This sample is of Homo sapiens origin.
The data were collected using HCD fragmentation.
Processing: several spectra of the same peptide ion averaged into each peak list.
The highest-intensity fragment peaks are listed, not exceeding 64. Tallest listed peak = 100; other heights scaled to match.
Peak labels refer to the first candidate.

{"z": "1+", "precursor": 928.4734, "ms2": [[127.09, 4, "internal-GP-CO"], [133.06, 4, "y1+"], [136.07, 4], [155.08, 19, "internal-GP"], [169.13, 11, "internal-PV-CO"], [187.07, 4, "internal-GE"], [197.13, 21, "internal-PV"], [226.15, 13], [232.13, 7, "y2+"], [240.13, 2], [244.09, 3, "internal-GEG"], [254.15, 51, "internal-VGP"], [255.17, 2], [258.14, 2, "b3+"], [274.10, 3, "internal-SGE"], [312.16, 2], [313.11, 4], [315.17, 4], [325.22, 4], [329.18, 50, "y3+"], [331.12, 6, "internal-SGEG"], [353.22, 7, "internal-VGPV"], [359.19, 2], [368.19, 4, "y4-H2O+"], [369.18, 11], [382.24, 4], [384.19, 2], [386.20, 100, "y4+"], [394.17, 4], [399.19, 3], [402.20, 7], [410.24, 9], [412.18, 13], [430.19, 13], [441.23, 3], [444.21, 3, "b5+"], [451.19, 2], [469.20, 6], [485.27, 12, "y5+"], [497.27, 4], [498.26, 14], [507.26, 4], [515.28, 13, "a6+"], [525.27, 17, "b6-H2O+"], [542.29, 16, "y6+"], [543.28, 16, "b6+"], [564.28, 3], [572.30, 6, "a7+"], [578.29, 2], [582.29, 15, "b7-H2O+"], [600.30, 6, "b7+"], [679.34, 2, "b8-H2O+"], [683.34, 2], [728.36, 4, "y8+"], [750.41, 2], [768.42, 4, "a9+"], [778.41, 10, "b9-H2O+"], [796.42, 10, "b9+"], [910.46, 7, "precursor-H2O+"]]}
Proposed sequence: LSGEGVGPVN
Confidence: secure, 99%
Modified residues: none | Formula: C39H65N11O15 | Calculated monoisotopic mass: 927.4662 Da | Intensity explained: 75% | Protein: Keratin, type II cytoskeletal 5 (KRT5, P13647) | Residues: 481-490 | Order taken from the database: L1-S2